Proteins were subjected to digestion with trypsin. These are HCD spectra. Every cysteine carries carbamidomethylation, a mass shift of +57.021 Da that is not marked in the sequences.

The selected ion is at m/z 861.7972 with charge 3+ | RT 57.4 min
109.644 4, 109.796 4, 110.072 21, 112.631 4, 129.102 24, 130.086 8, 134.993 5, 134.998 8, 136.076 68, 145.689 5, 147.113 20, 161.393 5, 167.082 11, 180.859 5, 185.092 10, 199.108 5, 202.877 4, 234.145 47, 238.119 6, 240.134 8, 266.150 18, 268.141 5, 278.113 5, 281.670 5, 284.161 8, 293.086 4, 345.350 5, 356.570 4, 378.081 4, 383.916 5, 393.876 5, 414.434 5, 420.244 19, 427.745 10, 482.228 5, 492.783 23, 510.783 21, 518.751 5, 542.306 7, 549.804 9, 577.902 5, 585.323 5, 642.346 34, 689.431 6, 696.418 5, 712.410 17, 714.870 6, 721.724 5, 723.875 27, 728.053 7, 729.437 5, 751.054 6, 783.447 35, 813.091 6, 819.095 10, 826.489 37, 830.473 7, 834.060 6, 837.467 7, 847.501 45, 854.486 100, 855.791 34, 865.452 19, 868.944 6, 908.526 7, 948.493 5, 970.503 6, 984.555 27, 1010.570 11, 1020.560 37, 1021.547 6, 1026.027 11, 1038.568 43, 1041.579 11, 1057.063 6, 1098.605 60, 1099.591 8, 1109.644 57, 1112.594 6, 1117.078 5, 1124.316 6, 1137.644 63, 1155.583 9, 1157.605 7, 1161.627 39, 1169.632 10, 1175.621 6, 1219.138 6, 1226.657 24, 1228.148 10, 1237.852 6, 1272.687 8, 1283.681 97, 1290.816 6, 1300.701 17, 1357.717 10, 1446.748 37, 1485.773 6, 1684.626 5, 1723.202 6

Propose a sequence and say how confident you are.
GTVQRLGAAPSVYGGAGGHGTRISVSK, 99%

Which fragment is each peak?
110.072: imm. H
129.102: y1-H2O
130.086: y1-NH3
136.076: imm. Y
147.113: y1
167.082: internal-PS-H2O
185.092: internal-PS
234.145: y2
240.134: b3-H2O
266.150: internal-PSV-H2O
278.113: internal-YGG
284.161: internal-PSV
420.244: y4
427.745: b9^2
492.783: y9^2
510.783: b11-H2O^2
542.306: b5
549.804: y11^2
585.323: y12^2
642.346: y14^2
689.431: y6
712.410: b7
714.870: y15-H2O^2
723.875: y15^2
783.447: b8
826.489: a9
830.473: y8-NH3
847.501: y8
854.486: b9
855.791: parent-H2O^3
865.452: y18^2
868.944: b19^2
984.555: y9
1010.570: a11
1020.560: b11-H2O
1021.547: y22^2
1026.027: b22^2
1038.568: b11
1041.579: y10
1098.605: y11
1099.591: y23^2
1109.644: a12
1117.078: b24-H2O^2
1137.644: b12
1169.632: y12
1175.621: b25^2
1219.138: b26^2
1226.657: y13
1283.681: y14
1300.701: b13
1357.717: b14
1446.748: y15
1485.773: b16

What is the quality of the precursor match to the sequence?
The calculated m/z equals 861.7965; accordingly, the error equals +0.8 ppm.

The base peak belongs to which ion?
The peak at m/z 854.486 belongs to b9, i.e. the first 9 residues (GTVQRLGAA), charge 1+.

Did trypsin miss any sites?
2 missed, following R5 and R22.

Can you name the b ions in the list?
b5, b7, b8, b9, b11, b12, b13, b14, b16, b19, b22, b25 and b26.